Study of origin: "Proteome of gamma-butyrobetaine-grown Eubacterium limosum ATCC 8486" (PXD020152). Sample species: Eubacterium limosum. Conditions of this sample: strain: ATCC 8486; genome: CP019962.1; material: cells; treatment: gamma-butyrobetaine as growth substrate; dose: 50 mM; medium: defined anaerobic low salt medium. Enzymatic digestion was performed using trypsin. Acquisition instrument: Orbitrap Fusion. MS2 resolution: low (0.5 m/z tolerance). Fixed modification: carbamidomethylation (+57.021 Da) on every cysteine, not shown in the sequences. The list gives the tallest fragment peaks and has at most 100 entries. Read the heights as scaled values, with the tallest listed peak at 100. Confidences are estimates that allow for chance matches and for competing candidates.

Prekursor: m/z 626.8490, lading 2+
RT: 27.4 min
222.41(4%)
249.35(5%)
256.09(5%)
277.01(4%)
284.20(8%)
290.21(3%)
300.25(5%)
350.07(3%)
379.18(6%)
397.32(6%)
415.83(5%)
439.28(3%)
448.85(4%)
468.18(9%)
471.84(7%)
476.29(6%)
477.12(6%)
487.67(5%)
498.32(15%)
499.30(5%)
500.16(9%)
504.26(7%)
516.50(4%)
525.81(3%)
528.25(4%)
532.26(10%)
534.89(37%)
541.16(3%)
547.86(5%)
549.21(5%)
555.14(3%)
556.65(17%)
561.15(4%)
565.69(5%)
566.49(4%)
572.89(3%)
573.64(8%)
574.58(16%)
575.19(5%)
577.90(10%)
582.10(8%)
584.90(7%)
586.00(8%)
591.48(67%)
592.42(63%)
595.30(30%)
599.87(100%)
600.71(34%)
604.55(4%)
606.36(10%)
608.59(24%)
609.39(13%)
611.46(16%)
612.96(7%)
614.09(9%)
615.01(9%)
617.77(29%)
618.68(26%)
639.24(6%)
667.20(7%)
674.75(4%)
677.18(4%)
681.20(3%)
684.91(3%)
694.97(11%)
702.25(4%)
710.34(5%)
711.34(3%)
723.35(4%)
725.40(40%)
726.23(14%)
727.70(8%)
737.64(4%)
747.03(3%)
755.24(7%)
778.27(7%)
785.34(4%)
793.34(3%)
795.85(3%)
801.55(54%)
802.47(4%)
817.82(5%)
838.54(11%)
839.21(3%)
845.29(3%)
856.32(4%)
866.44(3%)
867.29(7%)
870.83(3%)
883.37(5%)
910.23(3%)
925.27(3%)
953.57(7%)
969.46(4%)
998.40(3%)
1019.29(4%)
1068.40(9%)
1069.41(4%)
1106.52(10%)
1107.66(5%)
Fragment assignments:
| m/z | ion |
|---|---|
| 284.20 | y2 +HK |
| 397.32 | y3 +I |
| 498.32 | y4 +T |
| 611.46 | y5 +I |
| 725.40 | y6 +N |
| 838.54 | y7 +I |
| 953.57 | y8 +D |
| 534.89 | y9++ +D |
| 591.48 | y10++ +L |
| 300.25 | b3 +ALD |
| 528.25 | b5 +DI |
| 969.46 | b9 |
| 1106.52 | b10 +H |
| 617.77 | parent-H2O++ |
| 499.30 | y4 isotope |
| 726.23 | y6 isotope |
| 1107.66 | b10 isotope |
Candidates, best first:
* ALDDINITIHK | high, 99%
Calculated monoisotopic mass: 1251.6823 Da
Bond coverage: 10 of 10
Observed mass: 1251.683 Da